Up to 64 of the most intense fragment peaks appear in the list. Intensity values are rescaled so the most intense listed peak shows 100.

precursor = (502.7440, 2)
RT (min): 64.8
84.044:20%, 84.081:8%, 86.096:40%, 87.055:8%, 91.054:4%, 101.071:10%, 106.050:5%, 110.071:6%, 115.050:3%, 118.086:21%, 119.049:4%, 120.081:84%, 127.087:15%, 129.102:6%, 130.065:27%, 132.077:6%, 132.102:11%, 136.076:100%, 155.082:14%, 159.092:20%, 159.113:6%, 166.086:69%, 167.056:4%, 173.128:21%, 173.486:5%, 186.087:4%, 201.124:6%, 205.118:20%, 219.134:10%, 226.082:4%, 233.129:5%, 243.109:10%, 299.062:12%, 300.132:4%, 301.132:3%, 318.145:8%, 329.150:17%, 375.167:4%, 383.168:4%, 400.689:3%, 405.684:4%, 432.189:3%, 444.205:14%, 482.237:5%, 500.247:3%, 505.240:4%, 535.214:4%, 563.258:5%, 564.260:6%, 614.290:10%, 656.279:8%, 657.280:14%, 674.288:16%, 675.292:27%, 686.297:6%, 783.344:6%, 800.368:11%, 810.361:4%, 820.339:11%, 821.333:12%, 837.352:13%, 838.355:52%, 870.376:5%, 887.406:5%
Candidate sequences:
#1 NQGTVNWSV (firm)
Monoisotopic mass: 1003.4723 Da
Share of listed intensity explained: 19%
Bond coverage: 6 of 8
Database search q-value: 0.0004
Protein: Importin subunit alpha-1 (KPNA2, P52292)
Protein positions: 70-78
Taxon: Homo sapiens
Order taken from the database: N1-Q2, T4-V5
Fragment assignments: immonium Q-NH3 (84.044), a1 (87.055), immonium Q (101.071), y1 (118.086), immonium W (159.092), y2 (205.118), b2-NH3 (226.082), b2 (243.109), b3 (300.132), b4-H2O (383.168), b5-H2O (482.237), b5 (500.247), y4 (505.240), b6 (614.290), b7-NH3 (783.344), b7 (800.368), b8-NH3 (870.376), b8 (887.406)
Likely also present: GPYGGGGQYF (2+), giving b2 (155.082), y1 (166.086), b3 (318.145), y2 (329.150), b4 (375.167), b5 (432.189), b8 (674.288), b9 (837.352)

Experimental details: The sample derives from Homo sapiens. Experimental condition: run type: fraction series; strain: SK-N-MC expressing HLA-A*02:01; material: cells; health: Ewing sarcoma; treatment: interferon gamma; dose: 100 IU/mL; time: 24 h; extract: HLA class I peptides (bb7.2 immunoprecipitation); fraction: 8. No protease was added before measurement. The spectra come from Orbitrap Fusion, and fragmentation was by HCD.